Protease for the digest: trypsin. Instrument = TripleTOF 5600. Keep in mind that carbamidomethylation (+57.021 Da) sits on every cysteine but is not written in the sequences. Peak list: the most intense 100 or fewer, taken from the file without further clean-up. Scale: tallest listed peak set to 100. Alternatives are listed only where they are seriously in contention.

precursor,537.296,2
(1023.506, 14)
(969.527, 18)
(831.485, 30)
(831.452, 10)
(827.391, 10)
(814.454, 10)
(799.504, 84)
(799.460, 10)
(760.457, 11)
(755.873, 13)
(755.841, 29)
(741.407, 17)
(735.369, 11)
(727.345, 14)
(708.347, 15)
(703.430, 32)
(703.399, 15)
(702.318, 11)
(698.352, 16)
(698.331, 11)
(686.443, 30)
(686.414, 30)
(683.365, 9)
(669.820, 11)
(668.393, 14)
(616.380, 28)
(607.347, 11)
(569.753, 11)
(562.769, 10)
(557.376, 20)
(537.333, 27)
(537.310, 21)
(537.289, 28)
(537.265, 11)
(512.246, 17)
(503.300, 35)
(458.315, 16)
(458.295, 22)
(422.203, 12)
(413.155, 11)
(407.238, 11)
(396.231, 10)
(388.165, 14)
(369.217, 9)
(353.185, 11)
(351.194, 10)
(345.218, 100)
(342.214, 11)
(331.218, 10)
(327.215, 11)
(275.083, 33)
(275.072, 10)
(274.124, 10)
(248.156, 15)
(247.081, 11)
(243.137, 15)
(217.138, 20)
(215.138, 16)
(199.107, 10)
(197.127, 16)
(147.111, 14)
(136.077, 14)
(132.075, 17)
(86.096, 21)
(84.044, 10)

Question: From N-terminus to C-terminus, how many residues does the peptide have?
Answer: 9 residues in total.

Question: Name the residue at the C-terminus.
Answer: It is lysine (K).

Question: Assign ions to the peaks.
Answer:
mz,ion
147.111,y1
248.156,y2
345.218,y3
458.295,y4
557.376,y5
686.414,y6
799.504,y7
275.083,b2
388.165,b3
668.393,y6-H2O
247.081,a2
537.289,prec(2+)
84.044,E-H2O immonium
86.096,L/I immonium

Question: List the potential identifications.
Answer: NCLEVLPTK (confidence 90%)